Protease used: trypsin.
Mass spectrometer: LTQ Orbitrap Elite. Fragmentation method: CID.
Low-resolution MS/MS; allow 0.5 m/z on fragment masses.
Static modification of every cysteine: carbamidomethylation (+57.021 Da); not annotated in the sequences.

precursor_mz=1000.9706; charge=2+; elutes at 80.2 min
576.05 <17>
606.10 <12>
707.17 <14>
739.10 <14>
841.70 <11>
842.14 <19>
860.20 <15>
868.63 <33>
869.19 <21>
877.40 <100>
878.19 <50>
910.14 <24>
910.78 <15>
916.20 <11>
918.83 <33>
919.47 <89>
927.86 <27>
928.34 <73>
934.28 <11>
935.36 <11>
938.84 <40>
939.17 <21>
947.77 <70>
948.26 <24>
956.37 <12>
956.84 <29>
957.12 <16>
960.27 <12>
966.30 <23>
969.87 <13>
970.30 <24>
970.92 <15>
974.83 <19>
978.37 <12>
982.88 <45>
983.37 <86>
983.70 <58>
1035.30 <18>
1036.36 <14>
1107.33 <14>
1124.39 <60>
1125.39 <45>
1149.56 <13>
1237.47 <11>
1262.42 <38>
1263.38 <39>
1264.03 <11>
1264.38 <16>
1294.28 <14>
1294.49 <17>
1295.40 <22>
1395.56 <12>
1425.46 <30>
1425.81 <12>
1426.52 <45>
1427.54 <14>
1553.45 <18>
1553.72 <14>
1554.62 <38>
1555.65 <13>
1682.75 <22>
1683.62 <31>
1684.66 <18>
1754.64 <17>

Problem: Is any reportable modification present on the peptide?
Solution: Nope.

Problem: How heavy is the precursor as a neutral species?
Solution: 1999.927 Da, the result of (m/z minus 1.00728) times 2.

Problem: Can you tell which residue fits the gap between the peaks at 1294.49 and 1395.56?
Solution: The observed gap, 101.07, agrees with the residue mass of threonine (T), 101.05.

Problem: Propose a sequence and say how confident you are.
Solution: HGFTYTGIGTNLYQEATGA
Chance of being right: 0.99

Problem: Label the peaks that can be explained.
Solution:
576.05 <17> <y6>
606.10 <12> <b5>
707.17 <14> <b6>
739.10 <14> <y7>
841.70 <11> <?>
842.14 <19> <?>
860.20 <15> <?>
868.63 <33> <?>
869.19 <21> <?>
877.40 <100> <b8>
878.19 <50> <?>
910.14 <24> <?>
910.78 <15> <?>
916.20 <11> <b9-H2O>
918.83 <33> <?>
919.47 <89> <?>
927.86 <27> <b17++>
928.34 <73> <?>
934.28 <11> <b9>
935.36 <11> <?>
938.84 <40> <?>
939.17 <21> <?>
947.77 <70> <?>
948.26 <24> <?>
956.37 <12> <b18++>
956.84 <29> <?>
957.12 <16> <?>
960.27 <12> <?>
966.30 <23> <y9>
969.87 <13> <?>
970.30 <24> <?>
970.92 <15> <?>
974.83 <19> <?>
978.37 <12> <?>
982.88 <45> <?>
983.37 <86> <?>
983.70 <58> <?>
1035.30 <18> <b10>
1036.36 <14> <b10 13C>
1107.33 <14> <y11-NH3>
1124.39 <60> <y11>
1125.39 <45> <y11 13C>
1149.56 <13> <b11>
1237.47 <11> <y12>
1262.42 <38> <b12>
1263.38 <39> <?>
1264.03 <11> <?>
1264.38 <16> <?>
1294.28 <14> <?>
1294.49 <17> <y13>
1295.40 <22> <?>
1395.56 <12> <y14>
1425.46 <30> <b13>
1425.81 <12> <?>
1426.52 <45> <?>
1427.54 <14> <?>
1553.45 <18> <b14>
1553.72 <14> <?>
1554.62 <38> <?>
1555.65 <13> <?>
1682.75 <22> <b15>
1683.62 <31> <?>
1684.66 <18> <?>
1754.64 <17> <?>

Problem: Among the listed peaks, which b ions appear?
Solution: b5, b6, b8, b9, b10, b11, b12, b13, b14, b15, b17 and b18.

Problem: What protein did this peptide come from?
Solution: UDP-glucose 6-dehydrogenase (B5P46_27795, A0A4Q1TJW3, Rhizobium leguminosarum), residues 424 to 442.